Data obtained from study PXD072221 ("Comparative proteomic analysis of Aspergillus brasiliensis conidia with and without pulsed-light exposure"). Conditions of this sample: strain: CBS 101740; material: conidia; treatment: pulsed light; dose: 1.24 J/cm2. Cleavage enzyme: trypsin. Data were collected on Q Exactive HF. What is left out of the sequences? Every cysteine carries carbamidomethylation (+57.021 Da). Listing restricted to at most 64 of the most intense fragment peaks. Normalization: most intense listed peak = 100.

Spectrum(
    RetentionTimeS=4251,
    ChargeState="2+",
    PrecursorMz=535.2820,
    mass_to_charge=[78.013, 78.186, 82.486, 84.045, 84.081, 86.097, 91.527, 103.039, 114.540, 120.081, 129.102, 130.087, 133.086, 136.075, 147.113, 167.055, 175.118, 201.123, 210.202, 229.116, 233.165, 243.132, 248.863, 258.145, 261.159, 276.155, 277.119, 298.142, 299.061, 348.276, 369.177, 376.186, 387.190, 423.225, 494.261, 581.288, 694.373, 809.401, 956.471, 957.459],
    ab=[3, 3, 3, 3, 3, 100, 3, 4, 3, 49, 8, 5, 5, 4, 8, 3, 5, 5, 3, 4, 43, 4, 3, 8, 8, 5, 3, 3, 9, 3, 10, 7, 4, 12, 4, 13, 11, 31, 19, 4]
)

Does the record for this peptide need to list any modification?
No modification to report.

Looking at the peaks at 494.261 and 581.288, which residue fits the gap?
Subtraction gives 87.027, which matches the residue mass of serine (S) (87.032).

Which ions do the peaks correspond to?
- y(1) +K, 147.11
- y(2) +E, 276.16
- y(3) +F, 423.23
- y(4) +A, 494.26
- y(5) +S, 581.29
- y(6) +L, 694.37
- y(7) +D, 809.40
- y(8) +F, 956.47
- b(2) +IF, 261.16
- b(3) +D, 376.19
- y(1)-H2O, 129.10
- y(1)-NH3, 130.09
- y(2)-H2O, 258.15
- a(2), 233.17
- int LS, 201.12
- int DL, 229.12
- int FE, 277.12
- imm E-H2O, 84.05
- imm K-NH3, 84.08
- imm L/I, 86.10
- imm F, 120.08

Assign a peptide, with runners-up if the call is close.
IFDLSAFEK (0.99)

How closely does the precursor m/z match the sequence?
Against the calculated m/z of 535.2819, the error is +0.3 ppm.

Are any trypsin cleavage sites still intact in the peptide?
There are none.

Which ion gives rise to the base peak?
For m/z 86.097, the assignment is imm L/I: the immonium ion of leucine or isoleucine.